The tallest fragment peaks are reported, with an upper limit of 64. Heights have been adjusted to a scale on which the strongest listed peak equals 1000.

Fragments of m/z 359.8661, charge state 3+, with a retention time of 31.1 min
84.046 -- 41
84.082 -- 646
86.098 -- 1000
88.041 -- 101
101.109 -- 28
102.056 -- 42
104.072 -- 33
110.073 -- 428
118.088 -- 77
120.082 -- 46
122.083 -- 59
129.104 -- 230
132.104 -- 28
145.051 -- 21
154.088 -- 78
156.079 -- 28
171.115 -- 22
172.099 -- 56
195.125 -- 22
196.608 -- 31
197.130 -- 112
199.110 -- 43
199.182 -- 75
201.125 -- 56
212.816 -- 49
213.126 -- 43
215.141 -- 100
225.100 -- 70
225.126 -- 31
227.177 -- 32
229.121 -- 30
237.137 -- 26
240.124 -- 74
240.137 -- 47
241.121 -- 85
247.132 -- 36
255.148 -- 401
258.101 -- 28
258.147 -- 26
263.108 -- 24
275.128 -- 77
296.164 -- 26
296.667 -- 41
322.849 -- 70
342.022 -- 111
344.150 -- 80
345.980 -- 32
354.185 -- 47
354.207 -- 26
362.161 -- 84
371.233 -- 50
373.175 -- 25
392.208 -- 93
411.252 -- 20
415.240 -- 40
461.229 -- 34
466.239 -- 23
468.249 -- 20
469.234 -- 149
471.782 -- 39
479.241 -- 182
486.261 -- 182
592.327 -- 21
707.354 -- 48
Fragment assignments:
- immonium L/I, 86.098
- immonium K-NH3, 84.082
- immonium H, 110.073
- y2, 255.148
- y4, 479.241
- b4, 486.261
- b4-NH3, 469.234
- immonium D, 88.041
- y3, 392.208
- b2-NH3, 241.121
- int. SHH, 362.161
- int. SHH-H2O, 344.150
- y1, 118.088
- int. HH, 275.128
- y4 2+, 240.124
- int. SH, 225.100
- int. IS, 201.125
- b3, 371.233
- y6, 707.354
- b2-H2O, 240.137
- immonium E, 102.056
- immonium E-H2O, 84.046
- y5 2+, 296.667
- int. HH-CO, 247.132
- y4-H2O, 461.229
- y3 2+, 196.608
- int. ID, 229.121
- a1, 101.109
- b3-NH3, 354.207
- b2, 258.147
- y2-H2O, 237.137
- y8-H2O 2+, 466.239
- y5, 592.327
- b4-H2O, 468.249
Rank 1: KEIDISHHV [very strong]
PTMs: none
Molecular formula: C47H76N14O15
Theoretical neutral mass: 1076.5615 Da
Explained intensity: 74%
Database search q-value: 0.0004
From protein: Ribosomal protein S6 kinase alpha-2 (RPS6KA2, Q15349)
Position in protein: 39-47
Precursor neutral mass: 1076.576 Da
Order taken from the database: K1-E2

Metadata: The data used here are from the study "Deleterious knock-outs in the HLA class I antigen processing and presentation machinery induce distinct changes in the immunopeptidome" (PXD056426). The sample material stems from Homo sapiens. The sample: strain: HAP1; material: cultured cells; extract: HLA class I immunopeptides (W6/32 immunoprecipitation). Peptides analyzed as is, no protease digest. MS instrument: Q Exactive HF | fragmentation: HCD.